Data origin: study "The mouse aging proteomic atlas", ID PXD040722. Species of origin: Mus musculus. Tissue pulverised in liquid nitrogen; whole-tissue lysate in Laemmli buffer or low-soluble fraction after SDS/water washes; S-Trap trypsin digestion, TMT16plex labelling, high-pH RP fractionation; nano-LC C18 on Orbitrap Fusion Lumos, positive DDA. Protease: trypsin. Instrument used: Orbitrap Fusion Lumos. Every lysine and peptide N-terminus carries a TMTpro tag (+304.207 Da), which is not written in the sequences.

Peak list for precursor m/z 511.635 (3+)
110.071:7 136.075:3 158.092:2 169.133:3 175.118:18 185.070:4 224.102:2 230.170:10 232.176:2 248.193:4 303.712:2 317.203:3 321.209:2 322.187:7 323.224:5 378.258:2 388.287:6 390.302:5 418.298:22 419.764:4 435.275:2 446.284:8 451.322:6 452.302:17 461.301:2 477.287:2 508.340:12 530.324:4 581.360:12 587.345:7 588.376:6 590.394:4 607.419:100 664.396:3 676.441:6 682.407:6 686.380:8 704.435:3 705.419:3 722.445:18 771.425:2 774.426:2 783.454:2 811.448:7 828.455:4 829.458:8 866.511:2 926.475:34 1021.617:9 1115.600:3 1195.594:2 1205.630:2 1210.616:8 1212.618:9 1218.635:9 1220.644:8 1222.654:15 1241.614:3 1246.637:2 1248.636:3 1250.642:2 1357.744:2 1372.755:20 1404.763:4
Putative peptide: LYTEN[Deamidated]KR (almost certain, 99%)
PTMs: deamidation on N5 | Theoretical neutral mass: 1531.8855 Da | Share of listed intensity explained: 49% | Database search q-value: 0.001 | Species: Mus musculus | Neutral mass: 1531.883 Da | Residues whose order the peaks leave open: none
Fragment assignments:
ion	m/z
immonium Y	136.075
y(1)-NH3	158.092
y(1)	175.118
a(1)	390.302
b(1)	418.298
b(2)	581.360
y(2)-NH3	590.394
y(2)	607.419
b(3)-H2O	664.396
b(3)	682.407
y(3)-H2O	704.435
y(3)-NH3	705.419
y(3)	722.445
a(4)	783.454
b(4)	811.448
b(5)	926.475
y(6)	1115.600